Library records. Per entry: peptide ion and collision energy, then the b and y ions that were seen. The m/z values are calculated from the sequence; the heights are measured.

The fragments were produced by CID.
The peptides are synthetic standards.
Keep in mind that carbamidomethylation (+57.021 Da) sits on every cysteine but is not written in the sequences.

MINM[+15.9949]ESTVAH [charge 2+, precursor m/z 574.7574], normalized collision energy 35
227.114;7 <y2>
245.132;15 <b2>
322.156;1 <y6²⁺>
326.182;5 <y3>
359.175;7 <b3>
395.674;3 <y7²⁺>
427.230;10 <y4>
452.695;100 <y8²⁺>
506.210;9 <b4>
509.237;19 <y9²⁺>
514.262;27 <y5>
635.253;9 <b5>
643.305;27 <y6>
722.285;4 <b6>
790.340;16 <y7>
823.332;3 <b7>
904.383;96 <y8>
922.401;3 <b8>
993.438;6 <b9>
1017.467;4 <y9>

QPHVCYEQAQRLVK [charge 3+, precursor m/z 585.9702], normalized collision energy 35
180.136;1 <y3²⁺>
226.119;4 <b2>
246.181;9 <y2>
258.187;4 <y4²⁺>
322.216;2 <y5²⁺>
359.265;3 <y3>
363.178;1 <b3>
393.174;1 <b6²⁺>
421.764;19 <y7²⁺>
457.695;3 <b7²⁺>
462.246;2 <b4>
486.285;3 <y8²⁺>
515.366;6 <y4>
521.724;5 <b8²⁺>
567.817;25 <y9²⁺>
621.272;1 <b10²⁺>
622.277;1 <b5>
643.425;4 <y5>
647.832;25 <y10²⁺>
697.366;21 <y11²⁺>
699.323;3 <b11²⁺>
714.462;6 <y6>
765.896;100 <y12²⁺>
785.340;3 <b6>
805.399;10 <b13²⁺>
814.422;2 <y13²⁺>
842.521;6 <y7>
914.383;2 <b7>
971.563;1 <y8>
1042.441;3 <b8>

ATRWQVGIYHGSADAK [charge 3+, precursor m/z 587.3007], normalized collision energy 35
165.100;1 <b3²⁺>
167.092;1 <y3²⁺>
173.092;1 <b2>
218.150;9 <y2>
246.127;1 <y5²⁺>
258.140;1 <b4²⁺>
322.169;1 <b5²⁺>
329.193;1 <b3>
333.177;1 <y3>
343.167;2 <y7²⁺>
400.214;1 <b7²⁺>
404.214;1 <y4>
424.698;2 <y8²⁺>
456.756;1 <b8²⁺>
481.241;1 <y9²⁺>
491.246;1 <y5>
509.751;1 <y10²⁺>
515.273;1 <b4>
538.288;1 <b9²⁺>
548.267;5 <y6>
559.285;3 <y11²⁺>
606.817;4 <b10²⁺>
623.315;1 <y12²⁺>
635.328;1 <b11²⁺>
643.331;2 <b5>
678.844;2 <b12²⁺>
685.326;4 <y7>
714.363;2 <b13²⁺>
716.354;1 <y13²⁺>
742.399;2 <b6>
771.876;100 <b14²⁺>
794.405;1 <y14²⁺>
799.421;2 <b7>
807.395;6 <b15²⁺>
848.390;3 <y8>
912.505;5 <b8>
961.474;1 <y9>
1018.495;1 <y10>
1075.568;3 <b9>
1117.564;1 <y11>
1212.627;1 <b10>
1431.702;1 <y13>

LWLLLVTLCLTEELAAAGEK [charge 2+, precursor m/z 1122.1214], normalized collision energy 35
333.177;11 <y3>
404.214;33 <y4>
413.255;11 <b3>
475.251;33 <y5>
526.339;11 <b4>
546.288;31 <y6>
566.298;12 <y11²⁺>
639.423;27 <b5>
659.372;30 <y7>
738.491;31 <b6>
753.379;9 <y14²⁺>
788.415;29 <y8>
839.539;19 <b7>
859.456;7 <y16²⁺>
917.457;53 <y9>
952.623;21 <b8>
972.540;16 <y18²⁺>
1018.505;54 <y10>
1065.579;27 <y19²⁺>
1112.654;4 <b9>
1131.589;26 <y11>
1225.738;18 <b10>
1291.620;100 <y12>
1326.785;21 <b11>
1404.704;27 <y13>
1505.752;34 <y14>
1584.871;19 <b13>
1604.820;26 <y15>
1697.955;25 <b14>
1717.904;12 <y16>
1768.992;26 <b15>
1830.988;3 <y17>
1840.029;10 <b16>
1911.066;12 <b17>
1968.087;3 <b18>

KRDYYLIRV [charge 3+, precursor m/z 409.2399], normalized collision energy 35
118.086;1 <y1>
143.105;1 <b2²⁺>
194.139;2 <y3²⁺>
200.619;9 <b3²⁺>
250.681;14 <y4²⁺>
274.187;20 <y2>
282.150;5 <b4²⁺>
285.203;1 <b2>
332.213;7 <y5²⁺>
363.682;15 <b5²⁺>
387.271;99 <y3>
400.230;26 <b3>
413.745;1 <y6²⁺>
420.224;8 <b6²⁺>
471.258;1 <y7²⁺>
476.766;1 <b7²⁺>
500.355;100 <y4>
549.309;6 <y8²⁺>
563.294;10 <b4>
663.419;9 <y5>
726.357;3 <b5>
826.482;5 <y6>
839.441;1 <b6>
941.509;1 <y7>
952.525;1 <b7>

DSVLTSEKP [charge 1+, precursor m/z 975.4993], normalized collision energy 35
302.135;6 <b3>
373.208;4 <y3>
415.219;18 <b4>
460.240;12 <y4>
516.266;45 <b5>
561.288;13 <y5>
603.298;12 <b6>
674.372;14 <y6>
732.341;93 <b7>
773.440;7 <y7>
860.436;100 <b8>
860.472;100 <y8>

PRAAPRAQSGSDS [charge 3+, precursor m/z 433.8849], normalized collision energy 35
221.077;3 <y2>
254.161;1 <b2>
308.109;1 <y3>
325.198;2 <b3>
365.130;1 <y4>
396.235;1 <b4>
404.183;2 <y8²⁺>
424.746;25 <b8²⁺>
452.162;3 <y5>
452.710;1 <y9²⁺>
468.262;4 <b9²⁺>
493.288;1 <b5>
496.773;11 <b10²⁺>
540.289;29 <b11²⁺>
580.221;1 <y6>
597.802;100 <b12²⁺>
651.258;1 <y7>

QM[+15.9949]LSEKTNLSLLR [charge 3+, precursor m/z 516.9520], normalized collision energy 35
175.119;4 <y1>
201.147;3 <y3²⁺>
244.663;3 <y4²⁺>
276.101;4 <b2>
288.203;12 <y2>
301.205;5 <y5²⁺>
358.227;5 <y6²⁺>
367.181;2 <b6²⁺>
389.185;3 <b3>
401.287;26 <y3>
408.751;8 <y7²⁺>
417.705;3 <b7²⁺>
472.798;46 <y8²⁺>
476.217;3 <b4>
488.319;100 <y4>
531.268;2 <b9²⁺>
537.319;22 <y9²⁺>
580.835;85 <y10²⁺>
601.403;24 <y5>
605.260;3 <b5>
631.326;4 <b11²⁺>
637.377;83 <y11²⁺>
710.895;5 <y12²⁺>
715.446;21 <y6>
733.355;3 <b6>
816.494;5 <y7>
834.403;1 <b7>
944.589;1 <y8>
948.445;2 <b8>